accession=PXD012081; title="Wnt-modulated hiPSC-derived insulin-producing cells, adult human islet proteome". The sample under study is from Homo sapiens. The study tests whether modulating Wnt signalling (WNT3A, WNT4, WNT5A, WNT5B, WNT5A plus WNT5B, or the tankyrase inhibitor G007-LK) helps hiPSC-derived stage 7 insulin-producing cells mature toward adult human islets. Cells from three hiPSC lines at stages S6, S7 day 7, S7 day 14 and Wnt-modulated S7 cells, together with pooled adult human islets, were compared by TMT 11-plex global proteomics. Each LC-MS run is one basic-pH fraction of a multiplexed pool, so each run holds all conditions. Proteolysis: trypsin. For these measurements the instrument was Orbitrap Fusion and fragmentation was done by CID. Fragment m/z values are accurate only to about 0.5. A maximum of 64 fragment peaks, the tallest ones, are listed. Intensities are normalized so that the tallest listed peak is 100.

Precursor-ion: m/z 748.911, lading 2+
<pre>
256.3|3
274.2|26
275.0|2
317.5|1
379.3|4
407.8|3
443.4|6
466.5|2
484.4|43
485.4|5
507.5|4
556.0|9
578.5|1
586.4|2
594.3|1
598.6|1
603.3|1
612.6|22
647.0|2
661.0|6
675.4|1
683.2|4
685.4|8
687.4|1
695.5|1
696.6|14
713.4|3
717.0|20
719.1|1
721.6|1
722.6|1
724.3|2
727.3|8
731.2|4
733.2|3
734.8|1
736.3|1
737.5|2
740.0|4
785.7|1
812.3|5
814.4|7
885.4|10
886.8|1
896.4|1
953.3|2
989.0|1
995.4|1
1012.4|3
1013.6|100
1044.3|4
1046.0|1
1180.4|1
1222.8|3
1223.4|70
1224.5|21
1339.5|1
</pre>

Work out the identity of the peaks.
1013.6 is b8, 1223.4 is b10, 484.4 is y5, 274.2 is y3, 612.6 is y6, 1224.5 is b10 iso1, 885.4 is b7, 685.4 is b5, 814.4 is b6, 812.3 is y8, 740.0 is parent-H2O^2, 683.2 is y7, 256.3 is y3-H2O, 1012.4 is y10

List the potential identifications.
[TMT6plex]-SPATVEAQPLPAS - 99%

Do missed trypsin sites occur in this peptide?
None were missed.

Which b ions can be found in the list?
b5, b6, b7, b8 and b10.

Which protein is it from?
Coiled-coil-helix-coiled-coil-helix domain-containing protein 5 (CHCHD5, Q9BSY4), residues 98 to 110.

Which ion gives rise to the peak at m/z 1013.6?
m/z 1013.6 is assigned as b8, that is, the first 8 residues (SPATVEAQ), charge 1+.